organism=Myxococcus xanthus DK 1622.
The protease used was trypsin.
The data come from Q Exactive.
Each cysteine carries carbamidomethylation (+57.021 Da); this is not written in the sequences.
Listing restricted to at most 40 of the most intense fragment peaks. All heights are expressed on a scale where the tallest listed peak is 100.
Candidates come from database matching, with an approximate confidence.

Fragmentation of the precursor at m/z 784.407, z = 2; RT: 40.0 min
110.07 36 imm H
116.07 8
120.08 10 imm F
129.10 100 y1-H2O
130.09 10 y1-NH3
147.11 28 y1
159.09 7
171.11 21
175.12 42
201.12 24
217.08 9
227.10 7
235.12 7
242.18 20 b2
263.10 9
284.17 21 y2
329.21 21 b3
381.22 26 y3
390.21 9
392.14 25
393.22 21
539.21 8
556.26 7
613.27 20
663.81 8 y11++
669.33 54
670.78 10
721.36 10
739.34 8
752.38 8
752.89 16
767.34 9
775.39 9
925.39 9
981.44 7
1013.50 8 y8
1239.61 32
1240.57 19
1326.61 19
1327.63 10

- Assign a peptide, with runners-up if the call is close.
  KLSPEEIENFPHK, very high

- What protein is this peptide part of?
  Protein phosphatase 1 (pph1, Q1DAQ0), residues 158 to 170.

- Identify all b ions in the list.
  b2 and b3.

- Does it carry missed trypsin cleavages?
  missed=1; after K1.

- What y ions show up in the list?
  y1, y2, y3, y8 and y11.